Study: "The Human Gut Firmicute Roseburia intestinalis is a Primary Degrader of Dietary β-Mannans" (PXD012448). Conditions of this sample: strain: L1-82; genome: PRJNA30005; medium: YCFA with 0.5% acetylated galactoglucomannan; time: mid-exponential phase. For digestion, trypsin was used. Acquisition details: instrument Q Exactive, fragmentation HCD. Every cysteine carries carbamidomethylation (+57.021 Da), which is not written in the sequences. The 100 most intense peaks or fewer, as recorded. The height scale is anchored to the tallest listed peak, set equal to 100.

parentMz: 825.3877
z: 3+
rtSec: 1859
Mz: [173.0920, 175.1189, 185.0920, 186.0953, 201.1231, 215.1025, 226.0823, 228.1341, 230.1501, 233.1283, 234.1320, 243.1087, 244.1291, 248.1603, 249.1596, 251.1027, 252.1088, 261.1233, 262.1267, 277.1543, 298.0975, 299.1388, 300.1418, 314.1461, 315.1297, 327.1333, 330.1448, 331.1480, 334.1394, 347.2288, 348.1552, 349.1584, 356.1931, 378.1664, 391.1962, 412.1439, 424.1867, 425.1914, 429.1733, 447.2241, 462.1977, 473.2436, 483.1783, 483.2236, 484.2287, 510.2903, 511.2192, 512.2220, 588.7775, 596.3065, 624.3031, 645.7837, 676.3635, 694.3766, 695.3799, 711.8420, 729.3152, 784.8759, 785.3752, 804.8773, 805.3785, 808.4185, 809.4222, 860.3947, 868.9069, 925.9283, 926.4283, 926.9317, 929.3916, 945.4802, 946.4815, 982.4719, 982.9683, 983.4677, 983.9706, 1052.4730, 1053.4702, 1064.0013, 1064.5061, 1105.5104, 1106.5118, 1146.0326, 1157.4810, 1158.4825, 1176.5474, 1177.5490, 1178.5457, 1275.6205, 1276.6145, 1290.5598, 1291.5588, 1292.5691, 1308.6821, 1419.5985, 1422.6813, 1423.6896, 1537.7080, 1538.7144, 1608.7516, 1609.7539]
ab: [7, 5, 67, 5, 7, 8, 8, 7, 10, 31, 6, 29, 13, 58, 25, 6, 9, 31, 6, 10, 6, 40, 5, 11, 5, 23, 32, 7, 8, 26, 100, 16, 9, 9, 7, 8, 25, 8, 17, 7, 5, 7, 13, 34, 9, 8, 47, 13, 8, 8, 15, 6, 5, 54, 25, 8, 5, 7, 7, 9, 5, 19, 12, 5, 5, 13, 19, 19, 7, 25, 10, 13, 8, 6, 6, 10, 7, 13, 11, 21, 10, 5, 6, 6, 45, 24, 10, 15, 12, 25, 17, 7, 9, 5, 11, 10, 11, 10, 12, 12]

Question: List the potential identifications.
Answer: SPYYINQADFVACHNPSYVTK [0.99]

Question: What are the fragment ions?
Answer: 185.0920 (b2), 186.0953 (b2+i), 201.1231 (internal VT), 228.1341 (internal IN), 230.1501 (y2-H2O), 233.1283 (internal PY-CO), 234.1320 (internal PY-CO+i), 243.1087 (internal NQ), 248.1603 (y2), 249.1596 (internal YI-CO), 251.1027 (internal SY), 252.1088 (internal HN), 261.1233 (internal PY), 262.1267 (internal PY+i), 277.1543 (internal YI), 298.0975 (internal CH), 299.1388 (internal YY-CO), 300.1418 (internal YY-CO+i), 314.1461 (internal NQA), 315.1297 (internal QAD), 327.1333 (internal YY), 330.1448 (b3-H2O), 331.1480 (b3-H2O+i), 334.1394 (internal ADF), 347.2288 (y3), 348.1552 (b3), 349.1584 (b3+i), 356.1931 (internal INQ), 391.1962 (internal YIN), 424.1867 (internal PYY), 425.1914 (internal PYY+i), 429.1733 (internal NQAD), 447.2241 (internal PSYV), 462.1977 (internal QADF), 473.2436 (y8^2), 483.1783 (internal ACHN), 483.2236 (a4), 484.2287 (a4+i), 510.2903 (y4), 511.2192 (b4), 512.2220 (b4+i), 588.7775 (y10^2), 596.3065 (a5), 624.3031 (b5), 676.3635 (y6-H2O), 694.3766 (y6), 695.3799 (y6+i), 711.8420 (y12^2), 804.8773 (y14^2), 805.3785 (y14^2+i), 808.4185 (y7), 809.4222 (y7+i), 860.3947 (y15-NH3^2), 868.9069 (y15^2), 925.9283 (y16^2), 926.4283 (y16^2+i), 926.9317 (y16^2+2i), 945.4802 (y8), 946.4815 (y8+i), 982.4719 (y17^2), 982.9683 (y17^2+i), 983.4677 (y17^2+2i), 983.9706 (y17^2+3i), 1052.4730 (b9), 1053.4702 (b9+i), 1064.0013 (y18^2), 1064.5061 (y18^2+i), 1105.5104 (y9), 1106.5118 (y9+i), 1176.5474 (y10), 1177.5490 (y10+i), 1178.5457 (y10+2i), 1275.6205 (y11), 1276.6145 (y11+i), 1422.6813 (y12), 1423.6896 (y12+i), 1537.7080 (y13), 1538.7144 (y13+i), 1608.7516 (y14), 1609.7539 (y14+i)

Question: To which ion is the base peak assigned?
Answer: It is b3 at m/z 348.1552: the first 3 residues (SPY), charge 1+.

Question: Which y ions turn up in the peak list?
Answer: y2, y3, y4, y6, y7, y8, y9, y10, y11, y12, y13, y14, y15, y16, y17 and y18.

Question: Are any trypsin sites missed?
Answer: No.

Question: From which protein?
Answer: Pyruvate:ferredoxin oxidoreductase (nifJ, C7GD83), residues 478 to 498.